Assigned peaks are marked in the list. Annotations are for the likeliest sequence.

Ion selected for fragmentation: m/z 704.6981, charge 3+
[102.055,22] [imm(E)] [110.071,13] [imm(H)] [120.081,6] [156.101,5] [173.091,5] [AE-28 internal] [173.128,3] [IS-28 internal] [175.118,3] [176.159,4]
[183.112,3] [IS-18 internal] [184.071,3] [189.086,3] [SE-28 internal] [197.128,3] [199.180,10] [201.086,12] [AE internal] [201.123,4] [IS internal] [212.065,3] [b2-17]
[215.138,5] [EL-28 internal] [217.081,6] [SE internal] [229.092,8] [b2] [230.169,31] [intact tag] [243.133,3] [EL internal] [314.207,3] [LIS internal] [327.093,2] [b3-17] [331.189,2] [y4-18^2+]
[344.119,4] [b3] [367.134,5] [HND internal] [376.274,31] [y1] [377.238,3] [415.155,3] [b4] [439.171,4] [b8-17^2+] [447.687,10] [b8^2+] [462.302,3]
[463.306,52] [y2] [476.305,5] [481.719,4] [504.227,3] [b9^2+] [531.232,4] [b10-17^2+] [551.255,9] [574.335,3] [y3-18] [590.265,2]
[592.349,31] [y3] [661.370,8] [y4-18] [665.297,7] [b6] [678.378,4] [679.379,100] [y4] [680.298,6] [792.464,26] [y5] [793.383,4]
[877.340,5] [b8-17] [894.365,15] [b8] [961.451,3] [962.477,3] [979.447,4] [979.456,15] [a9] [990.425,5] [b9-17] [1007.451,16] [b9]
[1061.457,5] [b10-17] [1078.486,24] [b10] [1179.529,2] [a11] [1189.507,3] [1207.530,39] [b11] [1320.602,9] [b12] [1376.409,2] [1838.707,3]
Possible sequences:
  NNDALHNDLAELISESK(+229.16) [0.99]
Modified residues: a TMT 6/10/11-plex tag on K17 | Molecular formula: C86[13C]4H147N24[15N]O33 | Calculated monoisotopic mass: 2111.0698 Da | Mass error: +1.3 ppm | Share of listed intensity explained: 86% | Bonds covered: 13 of 16 | Source protein: Uncharacterized protein (NEMVEDRAFT_v1g171362, A7SJR5) | Taxon: Nematostella vectensis | Observed mass: 2111.072 Da | Order not shown by the fragments: L5-H6, N7-D8

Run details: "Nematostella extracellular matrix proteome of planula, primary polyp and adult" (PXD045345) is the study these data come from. Sampled organism(s): Nematostella vectensis. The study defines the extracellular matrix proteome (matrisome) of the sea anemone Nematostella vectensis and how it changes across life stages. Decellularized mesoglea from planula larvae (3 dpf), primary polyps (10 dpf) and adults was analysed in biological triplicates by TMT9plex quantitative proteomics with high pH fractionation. Recorded for this sample: material: decellularized mesoglea (extracellular matrix). Protein digestion was performed with trypsin. Acquisition was done on Q Exactive.